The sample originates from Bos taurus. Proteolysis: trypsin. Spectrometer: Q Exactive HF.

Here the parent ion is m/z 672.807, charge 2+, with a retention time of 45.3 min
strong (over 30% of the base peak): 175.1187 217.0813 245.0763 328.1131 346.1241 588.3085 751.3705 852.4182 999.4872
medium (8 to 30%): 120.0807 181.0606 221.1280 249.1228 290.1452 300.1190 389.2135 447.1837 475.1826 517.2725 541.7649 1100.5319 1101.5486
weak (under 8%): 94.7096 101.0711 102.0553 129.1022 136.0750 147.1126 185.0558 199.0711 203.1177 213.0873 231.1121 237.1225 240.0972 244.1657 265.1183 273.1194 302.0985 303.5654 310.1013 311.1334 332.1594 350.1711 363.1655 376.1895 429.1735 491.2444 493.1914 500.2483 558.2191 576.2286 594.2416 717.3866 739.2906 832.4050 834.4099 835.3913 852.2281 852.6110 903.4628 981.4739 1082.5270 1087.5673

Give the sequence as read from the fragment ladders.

At charge 2+, a precursor m/z of 672.807 gives a neutral mass of 1343.599 Da.

Start at 19.018 (water plus a proton) and follow the y series from the C-terminus:
y1 175.1187: +156.1009 = R
y2 290.1452: +115.0265 = D
y3 389.2135: +99.0683 = V
y4 517.2725: +128.0590 = Q
y5 588.3085: +71.0360 = A
y6 751.3705: +163.0620 = Y
y7 852.4182: +101.0477 = T
y8 999.4872: +147.0690 = F
y9 1100.5319: +101.0447 = T
MH+ - last y ion: 244.07 = maybe D + E, or M(+15.99) + P; order not shown

With a proton (1.007) as the starting point, the b ladder from the N-terminus reads:
b2 245.0763: +244.0690 = maybe D + E, or M(+15.99) + P; order not shown
b3 346.1241: +101.0478 = T
b4 493.1914: +147.0673 = F
b5 594.2416: +101.0502 = T

Partial sequence: (244.0690 Da)TFTYAQVDR.

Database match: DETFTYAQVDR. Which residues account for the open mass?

244.0690: DE, 244.070 by calculation
Its calculated mass is 1343.599 Da, and the precursor gives 1343.599.

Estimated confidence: confident, 99%
Interpreted peaks: {"y7": 852.4182, "b2": 245.0763, "y6": 751.3705, "y5": 588.3085, "b3-H2O": 328.1131, "a2": 217.0813, "y8": 999.4872, "y1": 175.1187, "b3": 346.1241, "internal-TF-CO": 221.1280, "y9": 1100.5319, "y4": 517.2725, "internal-TF": 249.1228, "F immonium": 120.0807, "y9-H2O++": 541.7649, "y2": 290.1452, "y3": 389.2135, "b4-H2O": 475.1826, "internal-TFT-H2O": 332.1594, "Y immonium": 136.0750, "E immonium": 102.0553, "y8++": 500.2483, "b5-H2O": 576.2286, "internal-TFT": 350.1711, "y8-H2O": 981.4739, "y9-H2O": 1082.5270, "y8-H2O++": 491.2444, "internal-TF-H2O": 231.1121, "internal-TY": 265.1183, "y7-H2O": 834.4099, "Q immonium": 101.0711, "b5": 594.2416, "y6++": 376.1895, "internal-YAQ": 363.1655, "internal-TY-CO": 237.1225, "y7-NH3": 835.3913, "b6-H2O": 739.2906, "b4": 493.1914, "y2-NH3": 273.1194}